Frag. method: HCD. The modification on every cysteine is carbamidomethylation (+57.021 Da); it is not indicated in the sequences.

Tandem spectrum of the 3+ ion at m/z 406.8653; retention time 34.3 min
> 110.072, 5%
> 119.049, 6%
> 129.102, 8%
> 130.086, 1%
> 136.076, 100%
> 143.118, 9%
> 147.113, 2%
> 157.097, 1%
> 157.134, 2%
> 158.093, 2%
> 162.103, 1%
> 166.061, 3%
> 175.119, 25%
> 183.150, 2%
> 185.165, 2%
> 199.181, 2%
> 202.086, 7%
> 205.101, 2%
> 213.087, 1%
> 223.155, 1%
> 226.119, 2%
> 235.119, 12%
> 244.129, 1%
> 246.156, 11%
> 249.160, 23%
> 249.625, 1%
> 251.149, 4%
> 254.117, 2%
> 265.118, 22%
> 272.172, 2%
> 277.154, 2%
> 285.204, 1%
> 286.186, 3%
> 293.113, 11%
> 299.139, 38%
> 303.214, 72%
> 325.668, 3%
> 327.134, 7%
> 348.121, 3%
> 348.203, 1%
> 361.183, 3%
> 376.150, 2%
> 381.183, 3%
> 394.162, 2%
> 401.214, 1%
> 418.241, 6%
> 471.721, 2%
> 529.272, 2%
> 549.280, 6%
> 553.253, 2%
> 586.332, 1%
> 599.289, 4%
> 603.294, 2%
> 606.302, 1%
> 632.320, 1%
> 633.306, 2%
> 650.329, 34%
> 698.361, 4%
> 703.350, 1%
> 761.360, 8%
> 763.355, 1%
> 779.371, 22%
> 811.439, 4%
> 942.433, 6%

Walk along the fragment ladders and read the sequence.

The precursor ion (m/z 406.8653, charge 3+) has a neutral mass of 1217.574 Da.

Beginning at water plus a proton (19.018), read the y ions from the C-terminus:
y1 175.119: +156.101 = R
y2 303.214: +128.095 = K
y3 418.241: +115.027 = D
y4 549.280: +131.039 = M
y5 650.329: +101.049 = T
y6 779.371: +129.042 = E
y7 942.433: +163.062 = Y
From the last y ion to the whole peptide (MH+): 276.15 = possibly L/I + Y

So far the sequence reads {276.15}YETMDKR, with masses in place of the unread parts.

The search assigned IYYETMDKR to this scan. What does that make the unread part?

Gap 276.15 -> IY (276.147)
Total: 1217.575 Da calculated, 1217.574 Da from the precursor.

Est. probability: 99%
Interpreted peaks:
- 175.119: y1
- 303.214: y2
- 418.241: y3
- 549.280: y4
- 650.329: y5
- 325.668: y5(2+)
- 779.371: y6
- 942.433: y7
- 471.721: y7(2+)
- 553.253: y8(2+)
- 277.154: b2
- 158.093: y1-NH3
- 285.204: y2-H2O
- 286.186: y2-NH3
- 401.214: y3-NH3
- 632.320: y5-H2O
- 633.306: y5-NH3
- 761.360: y6-H2O
- 381.183: y6-H2O(2+)
- 249.160: a2
- 244.129: internal-DK
- 265.118: internal-YE-CO
- 293.113: internal-YE
- 299.139: internal-YY-CO
- 327.134: internal-YY
- 348.121: internal-TMD
- 376.150: internal-YET-H2O
- 394.162: internal-YET
- 136.076: Imm-Y